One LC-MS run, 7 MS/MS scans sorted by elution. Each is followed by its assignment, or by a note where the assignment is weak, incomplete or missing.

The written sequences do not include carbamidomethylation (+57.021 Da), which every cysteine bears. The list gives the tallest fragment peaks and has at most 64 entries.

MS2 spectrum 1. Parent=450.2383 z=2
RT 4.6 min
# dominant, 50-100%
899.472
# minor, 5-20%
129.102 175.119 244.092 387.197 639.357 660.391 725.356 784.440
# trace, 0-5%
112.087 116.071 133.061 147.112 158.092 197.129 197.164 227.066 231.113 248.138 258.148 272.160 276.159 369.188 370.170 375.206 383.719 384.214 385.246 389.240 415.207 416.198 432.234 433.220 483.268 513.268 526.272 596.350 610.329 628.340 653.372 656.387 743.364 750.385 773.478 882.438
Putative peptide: no peptide assigned

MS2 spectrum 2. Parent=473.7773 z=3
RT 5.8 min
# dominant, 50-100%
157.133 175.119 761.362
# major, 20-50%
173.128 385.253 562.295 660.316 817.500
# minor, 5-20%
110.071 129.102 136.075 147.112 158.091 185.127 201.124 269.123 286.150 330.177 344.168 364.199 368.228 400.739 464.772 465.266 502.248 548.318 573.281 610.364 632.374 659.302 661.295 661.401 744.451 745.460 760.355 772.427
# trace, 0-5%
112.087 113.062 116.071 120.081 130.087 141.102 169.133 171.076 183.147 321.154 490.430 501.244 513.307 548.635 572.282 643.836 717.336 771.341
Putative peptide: no peptide assigned

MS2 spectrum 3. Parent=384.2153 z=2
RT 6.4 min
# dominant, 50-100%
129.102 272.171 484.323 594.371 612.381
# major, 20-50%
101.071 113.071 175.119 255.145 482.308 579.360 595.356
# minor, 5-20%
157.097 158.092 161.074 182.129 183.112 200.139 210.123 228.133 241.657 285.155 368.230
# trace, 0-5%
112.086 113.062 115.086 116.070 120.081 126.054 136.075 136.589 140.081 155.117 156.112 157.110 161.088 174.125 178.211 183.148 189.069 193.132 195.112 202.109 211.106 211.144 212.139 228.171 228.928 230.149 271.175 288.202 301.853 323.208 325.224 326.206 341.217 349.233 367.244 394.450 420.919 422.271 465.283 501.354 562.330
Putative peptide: GMPPPLR [tentative]
What each peak is:
175.119 → y1
288.202 → y2
482.308 → y4
241.657 → y4^2
579.360 → y5
189.069 → b2
157.110 → y1-H2O
158.092 → y1-NH3
271.175 → y2-NH3
367.244 → y3-H2O
368.230 → y3-NH3
465.283 → y4-NH3
562.330 → y5-NH3
161.074 → a2
112.086 → imm(R-NH3)

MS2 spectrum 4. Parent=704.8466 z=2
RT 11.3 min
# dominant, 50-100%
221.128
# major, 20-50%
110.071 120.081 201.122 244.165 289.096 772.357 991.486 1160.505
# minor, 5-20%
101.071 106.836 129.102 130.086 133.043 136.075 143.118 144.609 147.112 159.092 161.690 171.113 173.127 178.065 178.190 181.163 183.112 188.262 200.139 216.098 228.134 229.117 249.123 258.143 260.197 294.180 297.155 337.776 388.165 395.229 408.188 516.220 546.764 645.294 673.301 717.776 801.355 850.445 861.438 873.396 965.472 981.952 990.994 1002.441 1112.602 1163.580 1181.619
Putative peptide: unknown

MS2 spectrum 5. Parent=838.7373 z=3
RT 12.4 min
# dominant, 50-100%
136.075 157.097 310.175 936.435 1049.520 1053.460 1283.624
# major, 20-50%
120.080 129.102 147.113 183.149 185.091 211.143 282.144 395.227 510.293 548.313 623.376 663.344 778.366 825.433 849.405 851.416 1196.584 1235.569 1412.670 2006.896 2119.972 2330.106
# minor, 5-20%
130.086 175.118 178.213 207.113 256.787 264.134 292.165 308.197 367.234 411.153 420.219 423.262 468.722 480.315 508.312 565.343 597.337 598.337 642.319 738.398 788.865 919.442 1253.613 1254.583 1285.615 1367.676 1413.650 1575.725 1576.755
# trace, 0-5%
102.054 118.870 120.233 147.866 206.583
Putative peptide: unidentified

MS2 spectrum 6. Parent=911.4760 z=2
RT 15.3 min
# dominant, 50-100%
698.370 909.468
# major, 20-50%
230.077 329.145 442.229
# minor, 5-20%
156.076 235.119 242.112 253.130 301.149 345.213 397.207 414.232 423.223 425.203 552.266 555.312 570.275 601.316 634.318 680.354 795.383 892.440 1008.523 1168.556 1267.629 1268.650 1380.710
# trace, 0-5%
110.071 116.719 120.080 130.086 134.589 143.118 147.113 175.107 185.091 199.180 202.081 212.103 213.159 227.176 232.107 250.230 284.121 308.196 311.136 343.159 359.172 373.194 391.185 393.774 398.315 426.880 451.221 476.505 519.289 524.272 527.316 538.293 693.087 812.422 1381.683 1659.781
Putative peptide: unassigned

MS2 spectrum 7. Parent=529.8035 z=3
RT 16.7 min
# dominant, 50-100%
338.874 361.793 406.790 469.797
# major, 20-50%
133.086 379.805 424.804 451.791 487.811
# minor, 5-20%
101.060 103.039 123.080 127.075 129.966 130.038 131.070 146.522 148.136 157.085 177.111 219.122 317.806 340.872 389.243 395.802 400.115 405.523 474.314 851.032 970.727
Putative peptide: none found

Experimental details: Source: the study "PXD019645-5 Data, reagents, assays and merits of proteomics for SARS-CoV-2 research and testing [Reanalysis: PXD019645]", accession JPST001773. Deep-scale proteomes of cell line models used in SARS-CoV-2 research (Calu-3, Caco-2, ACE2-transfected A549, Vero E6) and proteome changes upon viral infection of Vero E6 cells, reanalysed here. The enzyme used for digestion was trypsin. The peptides were measured on Orbitrap Fusion Lumos.